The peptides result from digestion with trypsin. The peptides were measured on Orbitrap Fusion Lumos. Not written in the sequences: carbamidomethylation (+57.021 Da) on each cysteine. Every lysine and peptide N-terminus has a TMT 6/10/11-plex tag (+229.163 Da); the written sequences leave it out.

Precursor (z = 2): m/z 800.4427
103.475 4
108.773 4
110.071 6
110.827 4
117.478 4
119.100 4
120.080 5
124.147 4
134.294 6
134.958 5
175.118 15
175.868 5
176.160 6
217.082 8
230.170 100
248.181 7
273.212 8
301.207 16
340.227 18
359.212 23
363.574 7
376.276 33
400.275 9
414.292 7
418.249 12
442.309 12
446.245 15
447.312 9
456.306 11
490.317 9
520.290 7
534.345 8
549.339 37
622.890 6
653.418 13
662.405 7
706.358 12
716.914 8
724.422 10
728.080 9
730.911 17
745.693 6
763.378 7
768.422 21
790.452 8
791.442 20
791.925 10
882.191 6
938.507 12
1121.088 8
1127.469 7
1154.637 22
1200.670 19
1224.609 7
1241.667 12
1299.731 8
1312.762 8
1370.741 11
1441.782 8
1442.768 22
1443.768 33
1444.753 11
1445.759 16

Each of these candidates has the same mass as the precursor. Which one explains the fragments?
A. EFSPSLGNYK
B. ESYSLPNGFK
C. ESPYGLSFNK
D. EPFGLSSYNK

The answer is C. b and y ions that find a matching peak: 4 for A, 6 for B, 10 for C and 5 for D.

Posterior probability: 99%
Peak labels: tag ion = 230.170 | y1 = 376.276 | b1 = 359.212 | y8 = 1154.637 | precursor-H2O^2+ = 791.442 | b2 = 446.245 | b4 = 706.358 | a2 = 418.249 | y9 = 1241.667 | y4 = 724.422 | precursor-NH3^2+ = 791.925 | y2 = 490.317 | b5 = 763.378 | b9 = 1224.609 | y7-H2O^2+ = 520.290 | imm(F) = 120.080